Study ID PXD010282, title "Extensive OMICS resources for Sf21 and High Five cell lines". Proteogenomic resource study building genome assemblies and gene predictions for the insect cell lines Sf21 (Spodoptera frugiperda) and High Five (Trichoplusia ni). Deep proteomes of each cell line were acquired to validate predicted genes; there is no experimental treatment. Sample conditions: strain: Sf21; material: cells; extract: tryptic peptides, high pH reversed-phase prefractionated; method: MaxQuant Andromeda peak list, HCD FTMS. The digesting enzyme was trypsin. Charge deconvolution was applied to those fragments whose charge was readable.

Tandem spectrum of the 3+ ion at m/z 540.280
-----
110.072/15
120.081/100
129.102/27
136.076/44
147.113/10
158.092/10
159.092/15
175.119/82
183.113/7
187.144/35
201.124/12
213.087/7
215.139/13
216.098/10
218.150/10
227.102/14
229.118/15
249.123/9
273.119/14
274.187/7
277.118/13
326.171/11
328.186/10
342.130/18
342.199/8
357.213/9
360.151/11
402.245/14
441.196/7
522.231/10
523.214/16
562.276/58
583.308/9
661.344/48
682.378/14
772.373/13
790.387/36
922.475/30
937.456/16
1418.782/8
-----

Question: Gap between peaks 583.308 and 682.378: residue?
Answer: Here the gap is 99.070, a match for valine (V) with its residue mass of 99.068.

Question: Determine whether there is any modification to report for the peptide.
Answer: Yes, it bears carbamidomethylation on C10.

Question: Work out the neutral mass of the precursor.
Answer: In daltons, 1617.818, from (m/z − 1.00728) × 3.

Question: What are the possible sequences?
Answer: LKDPEVFEVC(cam)NLR 99%

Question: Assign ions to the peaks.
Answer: 175.12 y1; 402.25 y3; 562.28 y4; 661.34 y5; 790.39 y6; 937.46 y7; 357.21 b3; 583.31 b5; 682.38 b6; 158.09 y1-NH3; 772.37 y6-H2O; 201.12 EV-CO internal; 213.09 DP internal; 227.10 PE internal; 229.12 EV internal; 249.12 FE-CO internal; 277.12 FE internal; 326.17 PEV internal; 342.13 DPE internal; 441.20 DPEV internal; 120.08 imm. F